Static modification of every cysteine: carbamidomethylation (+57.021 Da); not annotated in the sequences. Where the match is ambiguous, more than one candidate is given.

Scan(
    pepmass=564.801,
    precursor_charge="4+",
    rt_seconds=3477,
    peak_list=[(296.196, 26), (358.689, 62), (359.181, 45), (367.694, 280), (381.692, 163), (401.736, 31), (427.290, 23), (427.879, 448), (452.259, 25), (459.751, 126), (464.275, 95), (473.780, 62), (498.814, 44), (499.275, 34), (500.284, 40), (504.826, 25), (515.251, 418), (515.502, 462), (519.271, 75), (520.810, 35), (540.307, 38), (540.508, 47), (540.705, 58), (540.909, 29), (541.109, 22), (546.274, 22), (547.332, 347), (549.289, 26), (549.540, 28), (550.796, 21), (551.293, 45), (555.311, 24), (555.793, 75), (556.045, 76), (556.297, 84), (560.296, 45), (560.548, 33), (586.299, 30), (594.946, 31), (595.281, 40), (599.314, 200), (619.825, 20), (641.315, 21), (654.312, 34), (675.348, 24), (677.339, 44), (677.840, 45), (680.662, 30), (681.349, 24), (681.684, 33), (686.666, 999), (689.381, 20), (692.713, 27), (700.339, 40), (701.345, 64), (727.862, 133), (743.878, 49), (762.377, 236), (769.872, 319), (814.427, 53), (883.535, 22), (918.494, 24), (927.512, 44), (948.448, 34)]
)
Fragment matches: 401.736 is b8^2; 452.259 is b9^2; 560.296 is precursor-H2O^4; 560.548 is precursor-NH3^4; 619.825 is y10^2; 677.339 is y11^2; 677.840 is y11^2 isotope; 681.349 is y18^3; 681.684 is y18^3 isotope; 689.381 is b7; 727.862 is y12^2
Match: TIKSGTTLTDLSM[+15.9949]DKTKTLW
P(correct): 90%
Theoretical neutral mass: 2255.1719 Da
Cleavages seen: 5 of 19
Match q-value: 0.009
Protein: Pherophorin domain-containing protein (CHLRE_24g755997v5, A0A2K3CN56)
Location: 601-620
Order not shown by the fragments: T1-I2, K3-T7, L11-W20

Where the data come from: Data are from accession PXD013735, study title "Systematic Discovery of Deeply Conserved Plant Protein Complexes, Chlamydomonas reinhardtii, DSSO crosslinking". The sample under study is from Chlamydomonas reinhardtii. Sample details: run type: fraction series; strain: UTEX 90; material: whole-cell native extract; treatment: DSSO crosslinking (0.5 mM, 1 hour); extract: size exclusion chromatography fraction of native extract; fraction: SEC fraction 19. The sample was digested using chymotrypsin. MS2 spectra: CID, acquired on Orbitrap Fusion Lumos.